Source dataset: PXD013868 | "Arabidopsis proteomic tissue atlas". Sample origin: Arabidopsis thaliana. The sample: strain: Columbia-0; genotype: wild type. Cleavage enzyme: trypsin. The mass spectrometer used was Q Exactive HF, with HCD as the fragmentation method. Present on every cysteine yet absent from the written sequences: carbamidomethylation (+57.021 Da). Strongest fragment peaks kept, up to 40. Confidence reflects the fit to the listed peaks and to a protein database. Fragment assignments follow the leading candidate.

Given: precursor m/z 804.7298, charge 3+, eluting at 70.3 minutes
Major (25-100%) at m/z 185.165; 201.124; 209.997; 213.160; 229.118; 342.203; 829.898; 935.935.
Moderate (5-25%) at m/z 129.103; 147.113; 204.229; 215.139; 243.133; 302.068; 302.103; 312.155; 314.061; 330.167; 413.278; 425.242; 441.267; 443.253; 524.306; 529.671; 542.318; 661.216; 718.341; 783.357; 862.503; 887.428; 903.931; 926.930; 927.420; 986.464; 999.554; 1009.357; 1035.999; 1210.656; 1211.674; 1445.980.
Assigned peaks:
y1-H2O	129.103
y1	147.113
a2	185.165
internal VT	201.124
b2	213.160
internal LE-CO	215.139
internal EV	229.118
internal LE	243.133
internal EVT-H2O	312.155
internal EVT	330.167
b3	342.203
a4	413.278
b4	441.267
internal LEVT	443.253
b5-H2O	524.306
b5	542.318
internal PN(deam)GEM(ox)D	661.216
y15 2+	829.898
y8	862.503
y17-CH4SO 2+	903.931
y17-H2O 2+	926.930
y17-NH3 2+	927.420
y17 2+	935.935
y18 2+	986.464
y9	999.554
y19 2+	1035.999
y11	1210.656
Proposed sequence: VLEVTPN(deam)GEM(ox)DPNHPLYGVSVK
Estimated probability: 90%
PTMs: deamidation on N7 and oxidation on M10; Precursor mass error: -0.1 ppm; Share of listed intensity explained: 83%; Bonds covered: 9 of 21; Observed mass: 2411.168 Da; Stretches of unproven order: V1-L2, P6-N7, G8-D11, P12-N13, P15-V21